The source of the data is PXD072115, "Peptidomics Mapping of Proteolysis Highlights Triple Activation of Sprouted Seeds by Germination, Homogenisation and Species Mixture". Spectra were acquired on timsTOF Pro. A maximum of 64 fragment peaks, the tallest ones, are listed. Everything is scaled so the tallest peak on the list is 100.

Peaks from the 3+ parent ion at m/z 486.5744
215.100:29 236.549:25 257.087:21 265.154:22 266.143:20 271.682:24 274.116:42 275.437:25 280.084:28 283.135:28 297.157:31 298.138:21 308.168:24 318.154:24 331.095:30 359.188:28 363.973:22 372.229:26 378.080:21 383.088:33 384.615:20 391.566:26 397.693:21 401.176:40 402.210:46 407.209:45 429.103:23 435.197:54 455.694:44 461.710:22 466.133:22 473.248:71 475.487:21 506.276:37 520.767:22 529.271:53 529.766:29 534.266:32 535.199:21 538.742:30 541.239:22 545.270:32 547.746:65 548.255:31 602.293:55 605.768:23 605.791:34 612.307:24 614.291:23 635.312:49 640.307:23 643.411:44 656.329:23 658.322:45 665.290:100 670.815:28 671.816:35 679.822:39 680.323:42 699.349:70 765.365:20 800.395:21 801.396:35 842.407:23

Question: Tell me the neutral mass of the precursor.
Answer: Subtract 1.00728 from the m/z and multiply the result by 3: 1456.701 Da.

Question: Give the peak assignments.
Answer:
473.248 y4
699.349 y6
602.293 y5
435.197 internal PEAH
529.271 b4
402.210 y3
658.322 b5
680.323 y11 2+ isotope
401.176 b3
679.822 y11 2+
545.270 internal WKET
534.266 internal PEAHV
215.100 b2
670.815 y11-H2O 2+
640.307 b5-H2O
265.154 y2
800.395 y7
298.138 internal PEA

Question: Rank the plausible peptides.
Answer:
- VDWKETPEAHVF: 99%

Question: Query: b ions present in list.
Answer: b2, b3, b4 and b5.

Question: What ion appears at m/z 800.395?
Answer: At m/z 800.395: y7, corresponding to the last 7 residues (TPEAHVF), charge 1+.

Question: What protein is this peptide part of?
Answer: 18.1 kDa class I heat shock protein (HSP18.1, P19243, Pisum sativum), residues 53 to 64 (shared; other genes: 18).